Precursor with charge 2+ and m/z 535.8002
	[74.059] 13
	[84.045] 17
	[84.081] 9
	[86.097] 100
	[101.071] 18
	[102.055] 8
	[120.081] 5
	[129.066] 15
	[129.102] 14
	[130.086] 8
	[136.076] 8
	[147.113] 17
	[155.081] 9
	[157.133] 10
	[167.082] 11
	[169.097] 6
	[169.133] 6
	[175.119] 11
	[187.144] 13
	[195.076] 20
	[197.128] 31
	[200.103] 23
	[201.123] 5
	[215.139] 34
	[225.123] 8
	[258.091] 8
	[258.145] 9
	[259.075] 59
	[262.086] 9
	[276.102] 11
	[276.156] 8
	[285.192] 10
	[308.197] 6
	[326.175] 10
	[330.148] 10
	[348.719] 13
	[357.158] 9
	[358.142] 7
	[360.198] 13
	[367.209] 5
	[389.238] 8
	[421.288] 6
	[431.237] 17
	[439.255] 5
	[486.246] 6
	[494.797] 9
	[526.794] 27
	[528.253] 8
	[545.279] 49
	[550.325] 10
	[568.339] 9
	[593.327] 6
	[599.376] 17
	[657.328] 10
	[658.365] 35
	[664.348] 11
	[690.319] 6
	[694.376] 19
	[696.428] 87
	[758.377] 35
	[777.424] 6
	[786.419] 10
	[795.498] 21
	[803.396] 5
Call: QM(ox)VPPLLEK
Conf.: 0.99
PTMs: oxidation on M2
Chemical formula: C48H83N11O14S
Monoisotopic mass: 1069.5842 Da
Share of listed intensity explained: 52%
Precursor neutral mass: 1069.586 Da
Annotated peaks:
m/z 84.045: immonium E-H2O
m/z 84.081: immonium K-NH3
m/z 86.097: immonium L/I
m/z 101.071: a1
m/z 102.055: immonium E
m/z 129.102: y1-H2O
m/z 130.086: y1-NH3
m/z 147.113: y1
m/z 169.133: VP-CO internal
m/z 197.128: VP internal
m/z 258.091: b2-H2O
m/z 258.145: y2-H2O
m/z 259.075: b2-NH3
m/z 276.102: b2
m/z 276.156: y2
m/z 308.197: PPL internal
m/z 348.719: y6++
m/z 357.158: b3-H2O
m/z 358.142: b3-NH3
m/z 389.238: y3
m/z 526.794: prec-H2O++
m/z 550.325: PPLLE internal
m/z 599.376: y5
m/z 664.348: b6-H2O
m/z 696.428: y6
m/z 795.498: y7

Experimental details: The sample analysed here came from Sordaria macrospora. The sample: strain: R19027 (wild type); genotype: wild type; genome: PRJNA391581; material: mycelium; time: 7 days; medium: BMM liquid medium; method: trypsin digestion, pH 8. The digest was prepared with trypsin.